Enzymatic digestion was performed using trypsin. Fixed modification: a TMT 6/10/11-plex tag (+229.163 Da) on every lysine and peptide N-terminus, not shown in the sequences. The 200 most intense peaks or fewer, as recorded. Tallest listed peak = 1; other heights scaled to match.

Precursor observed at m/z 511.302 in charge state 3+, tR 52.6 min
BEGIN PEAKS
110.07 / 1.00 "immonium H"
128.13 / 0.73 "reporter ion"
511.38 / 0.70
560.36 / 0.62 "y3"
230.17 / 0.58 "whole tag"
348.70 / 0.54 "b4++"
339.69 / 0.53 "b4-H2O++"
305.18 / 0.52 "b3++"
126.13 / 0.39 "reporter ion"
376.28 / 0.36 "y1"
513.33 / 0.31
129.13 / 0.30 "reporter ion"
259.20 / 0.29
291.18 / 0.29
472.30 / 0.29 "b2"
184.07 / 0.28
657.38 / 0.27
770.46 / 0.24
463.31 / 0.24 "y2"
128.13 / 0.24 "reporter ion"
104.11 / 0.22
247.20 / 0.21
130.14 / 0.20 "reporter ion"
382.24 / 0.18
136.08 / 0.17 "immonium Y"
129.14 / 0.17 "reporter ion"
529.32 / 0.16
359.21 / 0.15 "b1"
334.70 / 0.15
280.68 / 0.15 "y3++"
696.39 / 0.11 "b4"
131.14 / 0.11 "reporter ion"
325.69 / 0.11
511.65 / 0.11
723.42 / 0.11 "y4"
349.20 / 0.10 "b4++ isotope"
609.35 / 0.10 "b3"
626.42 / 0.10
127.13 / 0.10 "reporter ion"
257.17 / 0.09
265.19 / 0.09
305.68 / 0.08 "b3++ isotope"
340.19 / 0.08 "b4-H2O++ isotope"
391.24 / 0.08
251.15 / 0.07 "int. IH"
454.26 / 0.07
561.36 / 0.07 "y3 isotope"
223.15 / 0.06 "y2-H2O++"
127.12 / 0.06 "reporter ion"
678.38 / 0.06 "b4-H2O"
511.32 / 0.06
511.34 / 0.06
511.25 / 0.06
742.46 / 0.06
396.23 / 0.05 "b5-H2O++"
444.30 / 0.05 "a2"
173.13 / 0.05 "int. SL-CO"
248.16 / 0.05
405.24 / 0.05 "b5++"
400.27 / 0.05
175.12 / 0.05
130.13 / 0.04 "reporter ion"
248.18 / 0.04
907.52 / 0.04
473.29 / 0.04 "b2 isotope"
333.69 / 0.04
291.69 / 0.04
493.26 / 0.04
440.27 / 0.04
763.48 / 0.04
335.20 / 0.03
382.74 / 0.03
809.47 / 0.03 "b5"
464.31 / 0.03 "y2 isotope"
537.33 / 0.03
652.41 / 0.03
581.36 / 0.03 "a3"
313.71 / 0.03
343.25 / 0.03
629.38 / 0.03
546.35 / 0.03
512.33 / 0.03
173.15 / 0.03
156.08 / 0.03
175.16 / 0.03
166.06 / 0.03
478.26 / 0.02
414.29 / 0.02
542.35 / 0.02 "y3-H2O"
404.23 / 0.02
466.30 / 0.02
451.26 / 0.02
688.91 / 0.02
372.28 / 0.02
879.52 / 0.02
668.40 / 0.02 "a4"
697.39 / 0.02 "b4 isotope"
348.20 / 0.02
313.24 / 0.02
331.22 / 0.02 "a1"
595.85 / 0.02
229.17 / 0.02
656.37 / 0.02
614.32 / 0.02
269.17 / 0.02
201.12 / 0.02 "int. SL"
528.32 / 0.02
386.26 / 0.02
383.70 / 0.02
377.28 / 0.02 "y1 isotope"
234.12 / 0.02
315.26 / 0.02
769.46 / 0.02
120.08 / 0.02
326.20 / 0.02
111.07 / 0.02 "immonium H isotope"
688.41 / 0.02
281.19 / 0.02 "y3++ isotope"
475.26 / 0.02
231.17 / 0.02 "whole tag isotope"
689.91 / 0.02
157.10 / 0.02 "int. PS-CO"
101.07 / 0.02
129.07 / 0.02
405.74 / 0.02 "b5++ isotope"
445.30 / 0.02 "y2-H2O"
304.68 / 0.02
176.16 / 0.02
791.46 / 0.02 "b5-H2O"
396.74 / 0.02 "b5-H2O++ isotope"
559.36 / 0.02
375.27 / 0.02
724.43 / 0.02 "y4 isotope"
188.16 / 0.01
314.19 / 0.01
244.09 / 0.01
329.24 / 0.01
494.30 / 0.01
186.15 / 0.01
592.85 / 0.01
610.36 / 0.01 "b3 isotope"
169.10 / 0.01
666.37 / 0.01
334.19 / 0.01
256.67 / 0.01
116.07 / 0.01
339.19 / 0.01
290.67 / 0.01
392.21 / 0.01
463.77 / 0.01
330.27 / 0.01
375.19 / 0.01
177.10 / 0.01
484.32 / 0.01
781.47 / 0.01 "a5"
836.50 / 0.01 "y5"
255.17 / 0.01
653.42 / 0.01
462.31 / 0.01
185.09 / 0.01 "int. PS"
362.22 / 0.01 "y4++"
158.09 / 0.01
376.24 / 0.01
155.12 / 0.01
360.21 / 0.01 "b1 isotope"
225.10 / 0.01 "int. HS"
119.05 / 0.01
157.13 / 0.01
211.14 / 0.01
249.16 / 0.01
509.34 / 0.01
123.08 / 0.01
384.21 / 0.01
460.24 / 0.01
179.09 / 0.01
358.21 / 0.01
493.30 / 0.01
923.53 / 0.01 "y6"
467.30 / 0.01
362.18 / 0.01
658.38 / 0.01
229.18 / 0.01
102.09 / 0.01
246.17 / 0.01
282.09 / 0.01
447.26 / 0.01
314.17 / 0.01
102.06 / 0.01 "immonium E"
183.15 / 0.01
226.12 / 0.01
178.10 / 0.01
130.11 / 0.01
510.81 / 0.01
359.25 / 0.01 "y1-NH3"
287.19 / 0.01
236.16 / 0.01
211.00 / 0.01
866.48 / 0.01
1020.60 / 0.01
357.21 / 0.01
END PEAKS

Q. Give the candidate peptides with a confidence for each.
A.
* EIHSLYPSK	99%

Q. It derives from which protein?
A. Chromodomain protein (Q25732), residues 235 to 243.

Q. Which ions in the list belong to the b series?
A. b1, b2, b3, b4 and b5.

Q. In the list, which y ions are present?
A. y1, y2, y3, y4, y5 and y6.